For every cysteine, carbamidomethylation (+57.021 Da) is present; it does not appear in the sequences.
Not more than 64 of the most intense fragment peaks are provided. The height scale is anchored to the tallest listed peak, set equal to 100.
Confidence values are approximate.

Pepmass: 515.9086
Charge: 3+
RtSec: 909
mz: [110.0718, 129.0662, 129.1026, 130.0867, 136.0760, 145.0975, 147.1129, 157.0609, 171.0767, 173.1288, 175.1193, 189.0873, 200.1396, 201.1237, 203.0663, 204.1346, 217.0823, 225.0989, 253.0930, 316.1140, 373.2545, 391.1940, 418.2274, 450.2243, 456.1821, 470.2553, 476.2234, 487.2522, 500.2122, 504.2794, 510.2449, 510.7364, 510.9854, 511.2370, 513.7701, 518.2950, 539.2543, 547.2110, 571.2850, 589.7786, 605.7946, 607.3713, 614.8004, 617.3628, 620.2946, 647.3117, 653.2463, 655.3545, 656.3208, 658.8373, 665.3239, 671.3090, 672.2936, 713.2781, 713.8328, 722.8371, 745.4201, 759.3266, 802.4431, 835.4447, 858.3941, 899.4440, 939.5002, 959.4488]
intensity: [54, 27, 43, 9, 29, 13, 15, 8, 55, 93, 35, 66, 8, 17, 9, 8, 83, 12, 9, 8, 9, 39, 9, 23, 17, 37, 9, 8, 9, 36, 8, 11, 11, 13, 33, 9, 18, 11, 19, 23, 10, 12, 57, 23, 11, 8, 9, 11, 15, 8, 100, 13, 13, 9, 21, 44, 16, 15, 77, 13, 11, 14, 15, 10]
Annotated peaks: 110.0718 imm(H); 175.1193 y1; 189.0873 a2; 203.0663 internal-SD; 217.0823 b2; 225.0989 internal-SH; 391.1940 y3; 456.1821 b9-H2O²⁺; 470.2553 y8²⁺; 487.2522 y4-NH3; 504.2794 y4; 513.7701 y9²⁺; 571.2850 y10²⁺; 605.7946 y11-H2O²⁺; 614.8004 y11²⁺; 617.3628 y5; 656.3208 y12-H2O²⁺; 665.3239 y12²⁺; 713.8328 y13-H2O²⁺; 722.8371 y13²⁺; 745.4201 y6; 802.4431 y7; 939.5002 y8
Likeliest peptide: TDTSDSHGQIISER (confidence 99%)
Error: -1.7 ppm
Intensity explained: 56%
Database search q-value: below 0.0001
From protein: tRNA pseudouridine synthase B (truB, Q7MAY1)
Protein positions: 85-98
Order not fixed by the main ion series: S12-E13
Likely co-fragmented peptide: TVSRPESDSVTPM[Oxidation]HGGISGK, charge 4, m/z 515.25; its peaks: 147.1129 y1; 201.1237 b2; 204.1346 y2; 518.2950 y6; 655.3545 y7; 899.4440 y9; 959.4488 b9

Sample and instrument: The specimen is from Photorhabdus laumondii. Peptides were generated by digestion with trypsin. Instrument used: Q Exactive.